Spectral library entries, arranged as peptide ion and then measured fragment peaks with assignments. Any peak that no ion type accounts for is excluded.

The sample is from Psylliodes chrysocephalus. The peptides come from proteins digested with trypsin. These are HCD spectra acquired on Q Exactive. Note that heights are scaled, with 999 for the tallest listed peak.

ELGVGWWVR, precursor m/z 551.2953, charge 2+
(84.045,49) "imm E-H2O"
(86.097,999) "imm L/I"
(102.055,102) "a1"
(129.102,281) "int. GV-CO"
(157.097,40) "int. GV"
(159.091,75) "imm W"
(175.119,244) "y1"
(215.139,441) "a2"
(225.123,135) "b2-H2O"
(243.134,90) "b2"
(274.188,54) "y2"
(282.145,192) "b3-H2O"
(300.155,75) "b3"
(381.213,40) "b4-H2O"
(438.233,36) "b5-H2O"
(460.267,158) "y3"
(646.348,83) "y4"
(703.368,520) "y5"
(802.430,38) "y6"
(859.459,301) "y7"
Est. probability: 0.99